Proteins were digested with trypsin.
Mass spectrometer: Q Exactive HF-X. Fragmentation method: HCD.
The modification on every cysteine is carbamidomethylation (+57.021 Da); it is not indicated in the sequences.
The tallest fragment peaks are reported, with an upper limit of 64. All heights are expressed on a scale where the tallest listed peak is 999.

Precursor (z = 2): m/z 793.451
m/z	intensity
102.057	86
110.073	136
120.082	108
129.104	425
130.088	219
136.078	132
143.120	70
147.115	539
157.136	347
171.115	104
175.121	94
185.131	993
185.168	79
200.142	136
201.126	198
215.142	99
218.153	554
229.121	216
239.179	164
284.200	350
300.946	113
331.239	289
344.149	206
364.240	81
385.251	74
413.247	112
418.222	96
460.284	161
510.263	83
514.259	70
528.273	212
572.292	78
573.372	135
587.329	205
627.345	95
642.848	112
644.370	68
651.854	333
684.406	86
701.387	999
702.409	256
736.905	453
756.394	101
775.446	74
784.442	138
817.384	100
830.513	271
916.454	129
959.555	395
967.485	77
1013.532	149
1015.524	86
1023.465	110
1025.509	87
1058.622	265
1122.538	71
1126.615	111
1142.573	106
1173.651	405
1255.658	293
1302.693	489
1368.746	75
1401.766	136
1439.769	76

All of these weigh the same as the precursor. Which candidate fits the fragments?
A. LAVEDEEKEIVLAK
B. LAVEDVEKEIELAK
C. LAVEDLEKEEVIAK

LAVEDVEKEIELAK, listed as B. How many b and y ions match? 18 for A, 26 for B and 19 for C.

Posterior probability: 99%
Assigned peaks:
102.057	immonium E
129.104	y1-H2O
130.088	y1-NH3
143.120	int AV-CO
147.115	y1
157.136	a2
171.115	int AV
185.131	b2
200.142	y2-H2O
201.126	y2-NH3
218.153	y2
229.121	int VE
284.200	b3
331.239	y3
344.149	int VED
385.251	a4
413.247	b4
460.284	y4
510.263	b5-H2O
528.273	b5
573.372	y5
587.329	y10++
627.345	b6
642.848	y11-H2O++
651.854	y11++
684.406	y6-H2O
701.387	y12++
702.409	y6
736.905	y13++
756.394	b7
784.442	precursor-H2O++
830.513	y7
959.555	y8
1013.532	b9
1058.622	y9
1126.615	b10
1173.651	y10
1255.658	b11
1302.693	y11
1368.746	b12
1401.766	y12
1439.769	b13